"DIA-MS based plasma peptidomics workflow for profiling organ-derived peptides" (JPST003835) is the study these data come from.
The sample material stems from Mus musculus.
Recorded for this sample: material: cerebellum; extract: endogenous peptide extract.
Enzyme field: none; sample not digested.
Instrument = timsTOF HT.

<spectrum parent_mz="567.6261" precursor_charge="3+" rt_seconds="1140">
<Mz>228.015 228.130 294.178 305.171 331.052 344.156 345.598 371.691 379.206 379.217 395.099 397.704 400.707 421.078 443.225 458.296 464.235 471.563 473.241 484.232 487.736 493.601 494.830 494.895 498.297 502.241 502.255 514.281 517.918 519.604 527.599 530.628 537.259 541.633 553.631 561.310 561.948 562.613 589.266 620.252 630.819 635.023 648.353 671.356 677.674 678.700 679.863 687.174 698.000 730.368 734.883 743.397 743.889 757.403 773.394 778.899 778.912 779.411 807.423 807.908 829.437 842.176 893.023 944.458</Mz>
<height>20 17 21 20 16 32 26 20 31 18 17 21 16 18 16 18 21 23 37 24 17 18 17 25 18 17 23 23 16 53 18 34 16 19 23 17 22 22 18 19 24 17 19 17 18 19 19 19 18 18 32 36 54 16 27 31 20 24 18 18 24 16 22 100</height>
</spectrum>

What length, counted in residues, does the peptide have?
Peptide length = 15 residues.

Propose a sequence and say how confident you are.
SGAQVRMVDMQKLTH (confidence 0.99)

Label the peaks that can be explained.
305.171 is y5-NH3^2; 344.156 is b4; 379.206 is y6^2; 443.225 is b5; 498.297 is y4; 502.241 is int(RMVD); 519.604 is y13^3; 561.948 is parent-NH3^3; 730.368 is b7; 734.883 is y12-NH3^2; 743.397 is y12^2; 757.403 is y6; 773.394 is b14^2; 778.899 is y13^2; 807.423 is y14^2; 829.437 is b8; 944.458 is b9